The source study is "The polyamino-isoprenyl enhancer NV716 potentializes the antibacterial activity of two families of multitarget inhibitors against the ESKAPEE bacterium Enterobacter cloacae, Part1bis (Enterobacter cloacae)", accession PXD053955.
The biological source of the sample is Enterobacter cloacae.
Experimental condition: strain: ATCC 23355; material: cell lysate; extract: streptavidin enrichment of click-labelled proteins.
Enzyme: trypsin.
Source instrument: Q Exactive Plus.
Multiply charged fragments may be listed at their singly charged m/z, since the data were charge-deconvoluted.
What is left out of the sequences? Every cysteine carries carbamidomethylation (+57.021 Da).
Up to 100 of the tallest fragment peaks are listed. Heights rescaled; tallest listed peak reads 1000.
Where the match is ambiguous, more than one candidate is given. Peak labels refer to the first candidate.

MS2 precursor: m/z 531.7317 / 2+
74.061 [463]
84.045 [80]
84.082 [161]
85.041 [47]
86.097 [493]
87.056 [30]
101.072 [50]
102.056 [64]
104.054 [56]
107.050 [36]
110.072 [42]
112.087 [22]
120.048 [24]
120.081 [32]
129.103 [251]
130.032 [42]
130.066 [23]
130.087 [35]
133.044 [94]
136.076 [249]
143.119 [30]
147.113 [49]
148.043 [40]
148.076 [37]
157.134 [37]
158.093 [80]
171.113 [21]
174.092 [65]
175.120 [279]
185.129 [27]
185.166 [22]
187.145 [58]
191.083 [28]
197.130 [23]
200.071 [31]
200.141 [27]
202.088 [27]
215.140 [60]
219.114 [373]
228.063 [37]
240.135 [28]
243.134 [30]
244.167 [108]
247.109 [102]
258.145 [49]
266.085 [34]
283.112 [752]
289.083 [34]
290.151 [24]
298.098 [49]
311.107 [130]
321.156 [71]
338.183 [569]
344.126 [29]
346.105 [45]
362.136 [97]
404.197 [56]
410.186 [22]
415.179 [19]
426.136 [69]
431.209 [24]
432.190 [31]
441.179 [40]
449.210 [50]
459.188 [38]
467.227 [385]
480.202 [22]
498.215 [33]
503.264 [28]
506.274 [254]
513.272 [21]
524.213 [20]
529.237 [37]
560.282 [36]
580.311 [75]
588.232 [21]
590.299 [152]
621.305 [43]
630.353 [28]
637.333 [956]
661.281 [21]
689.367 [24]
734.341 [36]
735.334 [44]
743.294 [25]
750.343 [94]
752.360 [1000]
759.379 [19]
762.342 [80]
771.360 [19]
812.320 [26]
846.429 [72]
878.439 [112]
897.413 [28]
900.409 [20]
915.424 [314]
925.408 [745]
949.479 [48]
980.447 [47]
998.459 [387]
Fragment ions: 175.12 y1; 338.18 y2; 467.23 y3; 580.31 y4; 637.33 y5; 752.36 y6; 915.42 y7; 311.11 b2; 426.14 b3; 158.09 y1-NH3; 321.16 y2-NH3; 735.33 y6-NH3; 897.41 y7-H2O; 247.11 b2-CH4SO; 362.14 b3-CH4SO; 661.28 b6-CH4SO; 120.05 a1; 283.11 a2; 143.12 internal-GI-CO; 171.11 internal-GI; 215.14 internal-IE-CO; 243.13 internal-IE; 84.05 Imm-E-H2O; 86.10 Imm-L/I; 102.06 Imm-E; 104.05 Imm-M; 112.09 Imm-R-NH3; 136.08 Imm-Y
Call: M[+15.9949]YDGIEYR
Probability correct: 99%
Modifications: oxidation on M1
Chemical formula: C46H67N11O16S
Precursor error: +0.0 ppm
Order taken from the database: none